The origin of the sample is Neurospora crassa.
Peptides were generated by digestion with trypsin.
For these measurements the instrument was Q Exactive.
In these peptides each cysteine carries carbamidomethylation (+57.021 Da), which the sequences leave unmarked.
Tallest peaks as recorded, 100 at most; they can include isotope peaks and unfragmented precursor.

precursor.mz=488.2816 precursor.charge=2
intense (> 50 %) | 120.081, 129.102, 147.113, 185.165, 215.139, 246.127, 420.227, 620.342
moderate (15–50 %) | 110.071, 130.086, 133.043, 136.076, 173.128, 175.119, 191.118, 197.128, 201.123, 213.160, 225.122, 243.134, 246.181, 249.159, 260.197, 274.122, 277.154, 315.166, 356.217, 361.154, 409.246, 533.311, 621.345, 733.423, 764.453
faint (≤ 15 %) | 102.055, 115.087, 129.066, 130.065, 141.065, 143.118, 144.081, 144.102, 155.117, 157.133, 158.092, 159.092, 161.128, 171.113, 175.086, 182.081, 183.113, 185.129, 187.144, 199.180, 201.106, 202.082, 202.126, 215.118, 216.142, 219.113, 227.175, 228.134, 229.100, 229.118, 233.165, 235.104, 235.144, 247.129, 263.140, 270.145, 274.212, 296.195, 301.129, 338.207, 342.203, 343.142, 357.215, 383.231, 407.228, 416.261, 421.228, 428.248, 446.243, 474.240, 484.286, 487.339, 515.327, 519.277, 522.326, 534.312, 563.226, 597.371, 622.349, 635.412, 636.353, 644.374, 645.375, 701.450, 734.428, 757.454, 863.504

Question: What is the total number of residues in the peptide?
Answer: A total of 8 residues.

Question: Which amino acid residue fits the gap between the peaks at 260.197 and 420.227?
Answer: The residue mass of cysteine (C) with carbamidomethylation is 160.031, which matches the gap of 160.030.

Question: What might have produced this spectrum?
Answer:
1. ELLSLCLK (0.99)

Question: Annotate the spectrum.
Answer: y1 147.11, y2 260.20, y3 420.23, y4 533.31, y5 620.34, y6 733.42, b2 243.13, b3 356.22, y1-H2O 129.10, y1-NH3 130.09, b2-H2O 225.12, b3-H2O 338.21, a1 102.06, a2 215.14, int. SLC-H2O 343.14, int. SLC 361.15, int. LSLC 474.24, imm(C(cam)) 133.04, a2+i 216.14, y3+i 421.23, y4+i 534.31, y5+i 621.35, y5+2i 622.35, y6+i 734.43

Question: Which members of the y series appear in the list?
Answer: y1, y2, y3, y4, y5 and y6.

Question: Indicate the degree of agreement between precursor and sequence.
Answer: Taking 488.2808 as the calculated m/z, the error equals +1.6 ppm.

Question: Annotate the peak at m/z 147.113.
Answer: Identity of m/z 147.113: y1 - the last residue (K), charge 1+.

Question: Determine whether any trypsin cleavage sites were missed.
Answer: None.